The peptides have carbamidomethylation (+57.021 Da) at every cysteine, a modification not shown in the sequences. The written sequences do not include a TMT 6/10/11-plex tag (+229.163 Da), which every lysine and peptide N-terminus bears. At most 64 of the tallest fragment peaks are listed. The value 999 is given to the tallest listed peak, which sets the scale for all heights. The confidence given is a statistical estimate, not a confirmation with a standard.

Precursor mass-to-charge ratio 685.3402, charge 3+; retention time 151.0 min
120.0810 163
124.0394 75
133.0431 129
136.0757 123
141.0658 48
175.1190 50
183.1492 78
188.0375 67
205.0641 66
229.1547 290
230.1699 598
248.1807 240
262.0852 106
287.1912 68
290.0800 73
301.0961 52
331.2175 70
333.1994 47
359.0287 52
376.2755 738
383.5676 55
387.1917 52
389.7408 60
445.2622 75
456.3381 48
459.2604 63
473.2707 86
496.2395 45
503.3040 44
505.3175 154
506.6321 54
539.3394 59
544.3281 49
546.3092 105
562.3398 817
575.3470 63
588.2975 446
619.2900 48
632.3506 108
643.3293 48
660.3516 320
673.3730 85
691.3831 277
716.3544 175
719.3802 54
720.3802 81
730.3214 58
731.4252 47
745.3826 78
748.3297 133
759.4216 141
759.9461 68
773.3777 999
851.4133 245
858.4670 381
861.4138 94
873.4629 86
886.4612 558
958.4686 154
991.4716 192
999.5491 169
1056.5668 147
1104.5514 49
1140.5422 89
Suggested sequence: GWDQGLLGM[Oxidation]CEGEK
Reliability: 0.99
Modifications: oxidation on M9; Molecular formula: C82[13C]8H142N20[15N]2O28S2; Calculated mass: 2053.0014 Da; Matched intensity: 65%; Backbone bonds with an ion: 13 of 13; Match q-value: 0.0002; Source protein: Peptidyl-prolyl cis-trans isomerase FKBP2 (FKBP2, P26885); Organism: Homo sapiens; Residues whose order the peaks leave open: none
Matched peaks: 133.04 [imm C(cam)]; 205.06 [int. GM[Oxidation]]; 230.17 [cleaved tag]; 262.09 [int. CE-CO]; 287.19 [b1]; 290.08 [int. CE]; 376.28 [y1]; 473.27 [b2]; 505.32 [y2]; 544.33 [y3-H2O]; 562.34 [y3]; 588.30 [b3]; 673.37 [y4-H2O]; 691.38 [y4]; 716.35 [b4]; 745.38 [a5]; 773.38 [b5]; 851.41 [y5]; 858.47 [a6]; 886.46 [b6]; 991.47 [y7-CH4SO]; 999.55 [b7]; 1056.57 [b8]; 1104.55 [y8-CH4SO]

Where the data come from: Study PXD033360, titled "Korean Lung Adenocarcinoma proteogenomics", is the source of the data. The biological material was derived from Homo sapiens. Cleavage enzyme: trypsin. Instrument and fragmentation method: Q Exactive, HCD.